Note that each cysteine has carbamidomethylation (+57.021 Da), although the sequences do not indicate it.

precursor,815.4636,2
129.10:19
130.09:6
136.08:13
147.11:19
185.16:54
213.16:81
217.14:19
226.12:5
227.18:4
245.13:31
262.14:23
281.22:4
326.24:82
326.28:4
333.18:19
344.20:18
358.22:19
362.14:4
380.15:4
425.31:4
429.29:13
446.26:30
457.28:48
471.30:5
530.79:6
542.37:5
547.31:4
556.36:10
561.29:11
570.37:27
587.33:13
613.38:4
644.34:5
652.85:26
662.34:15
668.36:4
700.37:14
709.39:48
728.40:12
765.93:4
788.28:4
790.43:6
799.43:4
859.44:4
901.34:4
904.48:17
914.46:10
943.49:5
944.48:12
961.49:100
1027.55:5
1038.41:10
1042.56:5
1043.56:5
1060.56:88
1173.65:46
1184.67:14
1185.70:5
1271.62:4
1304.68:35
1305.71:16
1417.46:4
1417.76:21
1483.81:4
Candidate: VIIMLVGNKTDLADK, probability 99%
Modified residues: none
Theoretical neutral mass: 1628.9171 Da
Precursor mass error: -2.7 ppm
Bonds covered: 13 of 14
Peak annotations: 961.49 is y9, 1060.56 is y10, 326.24 is b3, 213.16 is b2, 185.16 is a2, 709.39 is y13(2+), 457.28 is b4, 1173.65 is y11, 1304.68 is y12, 245.13 is IM internal, 446.26 is y4, 570.37 is b5, 652.85 is y12(2+), 262.14 is y2, 1417.76 is y13, 333.18 is y3, 129.10 is y1-18, 217.14 is IM-28 internal, 147.11 is y1, 358.22 is IIM internal, 344.20 is MLV internal, 662.34 is y6, 1184.67 is b11, 587.33 is y11(2+), 429.29 is a4, 561.29 is y5, 790.43 is y7, 530.79 is y10(2+), 130.09 is y1-17, 943.49 is y9-18, 1043.56 is y10-18+i, 471.30 is IIML internal, 1042.56 is y10-18, 542.37 is a5, 765.93 is y14(2+), 227.18 is II internal, 1483.81 is b14

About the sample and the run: The material is from Homo sapiens. Fragmentation was carried out by HCD.